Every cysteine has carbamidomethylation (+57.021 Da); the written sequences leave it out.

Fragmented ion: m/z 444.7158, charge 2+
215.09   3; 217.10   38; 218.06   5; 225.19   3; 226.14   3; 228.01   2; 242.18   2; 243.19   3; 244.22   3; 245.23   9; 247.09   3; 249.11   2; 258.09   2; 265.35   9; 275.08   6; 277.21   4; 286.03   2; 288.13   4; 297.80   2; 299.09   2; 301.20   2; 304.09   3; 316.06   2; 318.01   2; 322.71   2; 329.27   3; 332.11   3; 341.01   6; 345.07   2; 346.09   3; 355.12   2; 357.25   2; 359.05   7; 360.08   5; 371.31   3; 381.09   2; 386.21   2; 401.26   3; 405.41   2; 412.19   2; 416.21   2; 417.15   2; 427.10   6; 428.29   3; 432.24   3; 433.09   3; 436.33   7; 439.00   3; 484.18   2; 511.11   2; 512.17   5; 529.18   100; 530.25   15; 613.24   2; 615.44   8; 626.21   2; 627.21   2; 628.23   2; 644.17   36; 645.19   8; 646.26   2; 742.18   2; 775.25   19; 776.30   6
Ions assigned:
a(2) 217.10
b(2) 245.23
y(4)++ 265.35
y(2) 304.09
a(3) 332.11
y(3) 432.24
y(4)-NH3 512.17
y(4) 529.18
y(4) M+1 530.25
y(5)-H2O 626.21
y(5) 644.17
y(5) M+1 645.19
y(6) 775.25
y(6) M+1 776.30
Proposed sequence: LMDPQER (fair) or IMDPQER (speculative)
Precursor neutral mass: 887.417 Da

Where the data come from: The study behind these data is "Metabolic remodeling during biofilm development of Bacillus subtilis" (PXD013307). The sample material stems from Bacillus subtilis subsp. subtilis NCIB 3610 = ATCC 6051 = DSM 10. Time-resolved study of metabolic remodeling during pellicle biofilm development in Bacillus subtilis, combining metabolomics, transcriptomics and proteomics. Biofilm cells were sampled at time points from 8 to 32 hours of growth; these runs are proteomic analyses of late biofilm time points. Proteolysis was carried out with trypsin. Fragmentation technique: HCD. Fragments were measured at unit resolution, so match them within 0.5 m/z.